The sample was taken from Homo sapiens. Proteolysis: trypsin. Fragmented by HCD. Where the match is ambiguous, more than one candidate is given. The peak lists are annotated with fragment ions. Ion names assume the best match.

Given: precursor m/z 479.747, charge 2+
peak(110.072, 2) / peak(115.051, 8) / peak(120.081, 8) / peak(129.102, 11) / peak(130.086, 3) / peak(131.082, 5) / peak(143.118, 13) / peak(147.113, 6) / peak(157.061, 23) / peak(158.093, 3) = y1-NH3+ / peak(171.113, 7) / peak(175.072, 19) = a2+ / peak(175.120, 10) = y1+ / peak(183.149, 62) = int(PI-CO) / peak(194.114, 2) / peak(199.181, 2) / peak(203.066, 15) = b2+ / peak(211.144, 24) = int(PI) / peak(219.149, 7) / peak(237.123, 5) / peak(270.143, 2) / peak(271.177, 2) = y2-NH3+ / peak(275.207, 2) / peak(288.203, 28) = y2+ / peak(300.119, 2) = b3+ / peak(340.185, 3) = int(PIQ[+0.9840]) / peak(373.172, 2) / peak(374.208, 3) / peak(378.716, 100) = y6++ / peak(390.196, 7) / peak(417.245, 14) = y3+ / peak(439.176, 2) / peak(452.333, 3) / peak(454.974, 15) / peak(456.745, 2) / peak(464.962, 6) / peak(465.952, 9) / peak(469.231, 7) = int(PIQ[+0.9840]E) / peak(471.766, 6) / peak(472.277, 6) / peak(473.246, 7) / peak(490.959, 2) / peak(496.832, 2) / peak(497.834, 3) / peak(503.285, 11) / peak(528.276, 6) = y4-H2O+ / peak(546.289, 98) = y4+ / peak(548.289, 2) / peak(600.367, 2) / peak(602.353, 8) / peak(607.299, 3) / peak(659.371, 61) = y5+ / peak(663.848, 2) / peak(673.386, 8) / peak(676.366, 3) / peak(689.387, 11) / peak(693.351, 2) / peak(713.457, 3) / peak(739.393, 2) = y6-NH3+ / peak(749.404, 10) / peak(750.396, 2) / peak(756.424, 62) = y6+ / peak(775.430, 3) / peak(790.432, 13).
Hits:
- SDPIQ[+0.9840]EIR	0.99
Mods: deamidation on Q5
Elemental formula: C40H67N11O16
Theoretical neutral mass: 957.4767 Da
Explained intensity: 66%
Cleavages seen: 6 of 7
Organism: Homo sapiens
Observed mass: 957.479 Da